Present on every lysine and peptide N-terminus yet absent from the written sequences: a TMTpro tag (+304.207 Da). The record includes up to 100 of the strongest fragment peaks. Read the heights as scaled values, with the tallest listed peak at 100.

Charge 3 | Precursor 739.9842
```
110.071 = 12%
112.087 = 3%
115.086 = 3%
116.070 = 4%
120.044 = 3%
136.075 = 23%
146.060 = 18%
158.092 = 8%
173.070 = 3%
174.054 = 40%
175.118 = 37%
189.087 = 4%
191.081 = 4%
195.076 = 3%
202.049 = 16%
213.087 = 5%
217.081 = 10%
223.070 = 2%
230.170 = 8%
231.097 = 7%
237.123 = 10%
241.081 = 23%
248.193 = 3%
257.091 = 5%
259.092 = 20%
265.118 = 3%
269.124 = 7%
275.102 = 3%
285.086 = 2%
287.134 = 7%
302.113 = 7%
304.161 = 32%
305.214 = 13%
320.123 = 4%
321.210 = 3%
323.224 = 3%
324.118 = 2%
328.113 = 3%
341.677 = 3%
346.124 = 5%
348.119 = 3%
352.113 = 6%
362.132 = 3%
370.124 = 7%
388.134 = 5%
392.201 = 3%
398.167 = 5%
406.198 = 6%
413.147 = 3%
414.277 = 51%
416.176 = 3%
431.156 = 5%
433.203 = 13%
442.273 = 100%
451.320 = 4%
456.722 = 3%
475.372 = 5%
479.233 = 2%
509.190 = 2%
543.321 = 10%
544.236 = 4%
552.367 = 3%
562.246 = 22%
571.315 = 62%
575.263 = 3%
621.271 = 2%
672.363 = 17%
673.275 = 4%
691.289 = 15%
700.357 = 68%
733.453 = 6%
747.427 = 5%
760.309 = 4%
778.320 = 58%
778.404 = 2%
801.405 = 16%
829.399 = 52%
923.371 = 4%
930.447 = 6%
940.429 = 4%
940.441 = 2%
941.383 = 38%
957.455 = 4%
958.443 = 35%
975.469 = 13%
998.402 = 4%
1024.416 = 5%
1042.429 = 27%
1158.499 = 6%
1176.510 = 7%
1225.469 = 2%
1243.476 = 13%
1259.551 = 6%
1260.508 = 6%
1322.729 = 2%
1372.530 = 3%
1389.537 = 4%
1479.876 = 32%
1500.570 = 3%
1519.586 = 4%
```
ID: HEEEEW[Dioxidation]TYSEEEER (high)
Modified residues: dioxidation on W6; Chemical formula: C87[13C]7H133N21[15N]2O39; Precursor error: +0.1 ppm; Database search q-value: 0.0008; Protein: Titin (Ttn, A2ASS6); Position in protein: 10369-10382; Observed mass: 2216.931 Da; Residues the ladder does not order: none
Annotated peaks: y1 (175.118) | y2 (304.161) | y3 (433.203) | y4 (562.246) | y5 (691.289) | y6 (778.320) | y7 (941.383) | y8 (1042.429) | y9 (1260.508) | y10 (1389.537) | b1 (442.273) | b2 (571.315) | b3 (700.357) | b4 (829.399) | b5 (958.443) | b6 (1176.510) | y1-NH3 (158.092) | y2-NH3 (287.134) | y3-NH3 (416.176) | y4-H2O (544.236) | y5-H2O (673.275) | y6-H2O (760.309) | y7-H2O (923.371) | y8-H2O (1024.416) | y9-NH3 (1243.476) | y11-H2O (1500.570) | b3-H2O^2 (341.677) | b4-H2O^2 (406.198) | b5-H2O (940.429) | b6-H2O (1158.499) | b7-H2O (1259.551) | a1 (414.277) | a2 (543.321) | a3 (672.363) | a4 (801.405) | a5 (930.447) | internal SE-CO (189.087) | internal SE (217.081) | internal EE-CO (231.097) | internal TY-CO (237.123) | internal EE-H2O (241.081) | internal EE (259.092) | internal TY (265.118) | internal W[Dioxidation]T-H2O (302.113) | internal W[Dioxidation]T (320.123) | internal SEE-H2O (328.113) | internal SEE (346.124) | internal EW[Dioxidation] (348.119) | internal EEE-H2O (370.124) | internal EEE (388.134) | internal YSEE (509.190) | immonium H (110.071) | immonium R-NH3 (112.087) | immonium Y (136.075) | intact tag (305.214)

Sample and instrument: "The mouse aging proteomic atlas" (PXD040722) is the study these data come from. The sample derives from Mus musculus. Recorded for this sample: strain: C57BL/6J; genotype: wild type; mixed in run: ages 6, 15, 24 and 30 months. Peptides were produced with trypsin as the protease. Instrument of acquisition: Orbitrap Fusion Lumos.